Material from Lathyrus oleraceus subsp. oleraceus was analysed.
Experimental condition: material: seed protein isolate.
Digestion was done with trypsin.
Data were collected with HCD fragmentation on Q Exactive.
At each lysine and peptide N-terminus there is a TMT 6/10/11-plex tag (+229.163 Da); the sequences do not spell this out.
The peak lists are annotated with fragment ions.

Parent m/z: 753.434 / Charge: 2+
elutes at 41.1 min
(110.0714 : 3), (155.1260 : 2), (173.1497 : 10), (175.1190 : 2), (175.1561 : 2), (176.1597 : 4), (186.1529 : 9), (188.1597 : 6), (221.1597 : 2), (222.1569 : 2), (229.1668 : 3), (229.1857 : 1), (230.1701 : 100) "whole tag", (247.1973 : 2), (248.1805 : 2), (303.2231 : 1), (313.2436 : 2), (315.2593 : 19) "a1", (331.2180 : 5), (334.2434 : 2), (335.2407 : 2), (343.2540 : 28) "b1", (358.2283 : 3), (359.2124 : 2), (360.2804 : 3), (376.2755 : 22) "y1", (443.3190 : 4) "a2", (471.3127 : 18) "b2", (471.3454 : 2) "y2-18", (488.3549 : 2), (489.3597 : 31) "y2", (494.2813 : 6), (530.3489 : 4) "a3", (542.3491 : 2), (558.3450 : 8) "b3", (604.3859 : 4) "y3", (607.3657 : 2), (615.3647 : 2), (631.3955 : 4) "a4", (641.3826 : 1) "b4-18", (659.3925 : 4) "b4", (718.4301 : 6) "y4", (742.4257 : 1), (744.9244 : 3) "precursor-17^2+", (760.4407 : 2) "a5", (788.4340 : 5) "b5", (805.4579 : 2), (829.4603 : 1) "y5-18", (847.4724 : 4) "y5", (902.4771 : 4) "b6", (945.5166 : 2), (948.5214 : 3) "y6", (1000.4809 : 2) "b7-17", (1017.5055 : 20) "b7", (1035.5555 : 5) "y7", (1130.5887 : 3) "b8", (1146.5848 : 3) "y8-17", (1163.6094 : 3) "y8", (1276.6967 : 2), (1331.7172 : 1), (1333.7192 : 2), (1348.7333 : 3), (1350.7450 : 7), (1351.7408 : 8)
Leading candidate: LQSTENDLK
ID confidence: secure
Lower-ranked matches: none close
PTMs: only the fixed ones | Calculated monoisotopic mass: 1504.8503 Da | Bonds covered: 8 of 8 | From protein: Uncharacterized protein (KIW84_074098, A0A9D4VSV0) | Location: 744-752 | Taxon: Pisum sativum | Observed mass: 1504.853 Da